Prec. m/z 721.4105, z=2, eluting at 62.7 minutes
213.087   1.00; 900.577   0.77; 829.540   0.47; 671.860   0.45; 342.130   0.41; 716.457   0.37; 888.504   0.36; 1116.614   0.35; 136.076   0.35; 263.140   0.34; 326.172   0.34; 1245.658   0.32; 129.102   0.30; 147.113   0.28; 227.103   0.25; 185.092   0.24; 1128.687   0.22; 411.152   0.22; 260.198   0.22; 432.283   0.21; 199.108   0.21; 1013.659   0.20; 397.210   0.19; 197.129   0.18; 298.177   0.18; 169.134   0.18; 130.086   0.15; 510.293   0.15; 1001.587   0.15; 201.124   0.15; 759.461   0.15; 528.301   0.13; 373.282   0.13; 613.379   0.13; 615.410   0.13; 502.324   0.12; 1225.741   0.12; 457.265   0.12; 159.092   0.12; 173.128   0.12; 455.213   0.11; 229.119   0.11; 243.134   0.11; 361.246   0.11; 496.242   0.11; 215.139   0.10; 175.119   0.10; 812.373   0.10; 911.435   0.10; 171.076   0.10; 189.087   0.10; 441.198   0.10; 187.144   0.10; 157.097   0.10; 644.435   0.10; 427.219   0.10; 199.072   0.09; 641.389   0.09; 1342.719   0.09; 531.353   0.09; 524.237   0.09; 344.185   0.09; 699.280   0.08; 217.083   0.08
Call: no reliable match
Neutral mass: 1440.806 Da

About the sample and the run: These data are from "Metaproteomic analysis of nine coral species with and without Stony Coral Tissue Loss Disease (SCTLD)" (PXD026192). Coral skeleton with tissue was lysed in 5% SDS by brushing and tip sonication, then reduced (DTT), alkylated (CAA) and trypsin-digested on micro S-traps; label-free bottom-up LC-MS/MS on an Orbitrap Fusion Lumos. The sample: organism: Meandrina meandrites; material: coral nubbin (tissue with skeleton). The proteins had been digested by trypsin. The instrument used was Orbitrap Fusion Lumos.